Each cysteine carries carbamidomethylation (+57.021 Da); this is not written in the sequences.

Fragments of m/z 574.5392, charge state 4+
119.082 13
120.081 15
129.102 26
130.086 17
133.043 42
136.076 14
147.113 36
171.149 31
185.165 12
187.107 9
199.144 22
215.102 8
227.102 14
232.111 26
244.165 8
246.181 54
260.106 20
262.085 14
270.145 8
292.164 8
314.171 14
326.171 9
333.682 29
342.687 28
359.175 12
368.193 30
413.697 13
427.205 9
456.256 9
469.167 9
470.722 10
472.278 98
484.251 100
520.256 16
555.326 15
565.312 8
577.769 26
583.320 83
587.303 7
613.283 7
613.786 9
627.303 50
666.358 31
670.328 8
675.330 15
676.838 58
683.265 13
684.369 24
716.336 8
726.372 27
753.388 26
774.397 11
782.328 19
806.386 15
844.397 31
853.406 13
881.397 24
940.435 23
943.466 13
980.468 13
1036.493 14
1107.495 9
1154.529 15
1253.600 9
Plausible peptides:
- RTPEVTCVVVDVSHEDPEVK [confident, 99%]
Formula: C97H159N27O35S; Theoretical neutral mass: 2294.1213 Da; Precursor error: +2.8 ppm; Share of listed intensity explained: 80%; Backbone bonds with an ion: 14 of 19; Precursor neutral mass: 2294.128 Da; Residues whose order the peaks leave open: R1-E4, H14-E15, P17-E18
Fragment assignments:
| m/z | ion |
|---|---|
| 147.113 | y1 |
| 246.181 | y2 |
| 472.278 | y4 |
| 587.303 | y5 |
| 853.406 | y7 |
| 427.205 | y7^2 |
| 940.435 | y8 |
| 470.722 | y8^2 |
| 520.256 | y9^2 |
| 1154.529 | y10 |
| 577.769 | y10^2 |
| 1253.600 | y11 |
| 627.303 | y11^2 |
| 676.838 | y12^2 |
| 726.372 | y13^2 |
| 806.386 | y14^2 |
| 484.251 | b4 |
| 583.320 | b5 |
| 292.164 | b5^2 |
| 684.369 | b6 |
| 342.687 | b6^2 |
| 844.397 | b7 |
| 943.466 | b8 |
| 129.102 | y1-H2O |
| 130.086 | y1-NH3 |
| 565.312 | b5-H2O |
| 666.358 | b6-H2O |
| 333.682 | b6-H2O^2 |
| 413.697 | b7-H2O^2 |
| 456.256 | a4 |
| 555.326 | a5 |
| 171.149 | internal-VV-CO |
| 187.107 | internal-VS |
| 199.144 | internal-VV |
| 215.102 | internal-VD |
| 227.102 | internal-PE |
| 232.111 | internal-CV-CO |
| 260.106 | internal-CV |
| 262.085 | internal-TC |
| 314.171 | internal-VVD |
| 326.171 | internal-PEV |
| 359.175 | internal-CVV |
| 469.167 | internal-SHED |
| 133.043 | imm C(cam) |

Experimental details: Taxon: Homo sapiens. Experimental condition: material: colorectal tissue, microdissected cells (FFPE); clinical group: adenoma. The fragmentation method was HCD.